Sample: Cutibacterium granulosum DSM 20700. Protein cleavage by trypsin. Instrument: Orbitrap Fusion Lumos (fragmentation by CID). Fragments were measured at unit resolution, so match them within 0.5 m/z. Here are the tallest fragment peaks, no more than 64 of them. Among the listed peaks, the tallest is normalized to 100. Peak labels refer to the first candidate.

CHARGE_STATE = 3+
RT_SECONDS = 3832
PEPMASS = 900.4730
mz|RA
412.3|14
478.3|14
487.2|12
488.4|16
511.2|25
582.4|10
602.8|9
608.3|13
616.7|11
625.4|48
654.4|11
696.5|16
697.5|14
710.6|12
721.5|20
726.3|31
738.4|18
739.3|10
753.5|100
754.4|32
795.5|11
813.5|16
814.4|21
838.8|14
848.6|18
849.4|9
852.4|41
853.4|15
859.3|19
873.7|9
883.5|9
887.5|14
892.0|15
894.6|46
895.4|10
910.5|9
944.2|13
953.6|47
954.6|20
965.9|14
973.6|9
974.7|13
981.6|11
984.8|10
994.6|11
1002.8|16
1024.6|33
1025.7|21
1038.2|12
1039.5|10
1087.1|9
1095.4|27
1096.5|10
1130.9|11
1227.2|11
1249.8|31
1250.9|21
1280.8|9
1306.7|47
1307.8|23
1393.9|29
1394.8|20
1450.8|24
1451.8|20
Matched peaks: 412.3 (a4), 478.3 (y4), 625.4 (y5 or b6), 696.5 (y6), 710.6 (y14(2+)), 726.3 (b14(2+)), 738.4 (b7), 739.3 (b7+i), 753.5 (y7), 754.4 (y7+i), 838.8 (b16(2+)), 852.4 (y8), 853.4 (y8+i), 894.6 (b8), 953.6 (y9), 954.6 (y9+i), 973.6 (b9-18), 981.6 (y19(2+)), 1002.8 (b20(2+)), 1024.6 (y10), 1025.7 (y10+i), 1038.2 (y20(2+) or b21(2+)), 1095.4 (y21(2+)), 1130.9 (y22(2+)), 1249.8 (y12), 1250.9 (y12+i), 1280.8 (b12), 1306.7 (y13), 1307.8 (y13+i), 1393.9 (b13), 1394.8 (b13+i), 1450.8 (b14), 1451.8 (b14+i)
Candidate sequences:
* VGPWANLRPGTMLGPQATVGAFTETK, firm, 99%
Intensity explained: 68%
Cleavages seen: 13 of 25
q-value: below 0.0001
Source protein: Bifunctional protein GlmU (glmU, A0A9X5LSL4)
Position in protein: 342-367
Taxon: Cutibacterium granulosum